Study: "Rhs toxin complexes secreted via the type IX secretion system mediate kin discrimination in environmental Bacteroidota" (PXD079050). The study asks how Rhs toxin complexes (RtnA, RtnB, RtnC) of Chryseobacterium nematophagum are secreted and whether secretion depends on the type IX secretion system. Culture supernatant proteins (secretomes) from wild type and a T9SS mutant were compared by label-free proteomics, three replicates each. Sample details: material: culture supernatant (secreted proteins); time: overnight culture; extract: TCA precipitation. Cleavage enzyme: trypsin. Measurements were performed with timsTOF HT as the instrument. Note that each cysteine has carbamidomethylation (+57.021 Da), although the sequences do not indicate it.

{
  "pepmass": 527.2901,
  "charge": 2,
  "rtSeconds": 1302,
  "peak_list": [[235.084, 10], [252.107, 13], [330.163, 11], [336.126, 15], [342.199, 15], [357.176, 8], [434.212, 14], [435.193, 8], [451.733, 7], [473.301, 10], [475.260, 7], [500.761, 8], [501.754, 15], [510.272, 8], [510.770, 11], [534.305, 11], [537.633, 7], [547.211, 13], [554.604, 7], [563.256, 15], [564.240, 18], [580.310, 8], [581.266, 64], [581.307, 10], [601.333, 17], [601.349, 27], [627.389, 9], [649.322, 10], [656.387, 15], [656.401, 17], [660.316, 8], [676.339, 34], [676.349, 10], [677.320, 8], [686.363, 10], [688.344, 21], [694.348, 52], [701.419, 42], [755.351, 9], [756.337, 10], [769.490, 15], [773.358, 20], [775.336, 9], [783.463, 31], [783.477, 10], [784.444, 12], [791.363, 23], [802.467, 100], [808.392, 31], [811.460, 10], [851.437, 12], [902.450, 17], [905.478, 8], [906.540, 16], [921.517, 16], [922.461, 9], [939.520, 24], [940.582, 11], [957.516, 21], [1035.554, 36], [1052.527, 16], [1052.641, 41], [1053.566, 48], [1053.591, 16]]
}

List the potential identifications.
NHTVELNVK
Match probability: 0.99

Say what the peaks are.
- 235.084: b2-NH3
- 252.107: b2
- 330.163: internal TVE
- 336.126: b3-NH3
- 342.199: internal VEL
- 357.176: internal ELN
- 434.212: b4-H2O
- 435.193: b4-NH3
- 473.301: y4
- 563.256: b5-H2O
- 564.240: b5-NH3
- 581.266: b5
- 676.339: b6-H2O
- 677.320: b6-NH3
- 694.348: b6
- 701.419: y6
- 784.444: y7-H2O
- 791.363: b7-NH3
- 802.467: y7
- 808.392: b7
- 921.517: y8-H2O
- 939.520: y8
- 1053.566: precursor

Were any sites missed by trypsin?
No.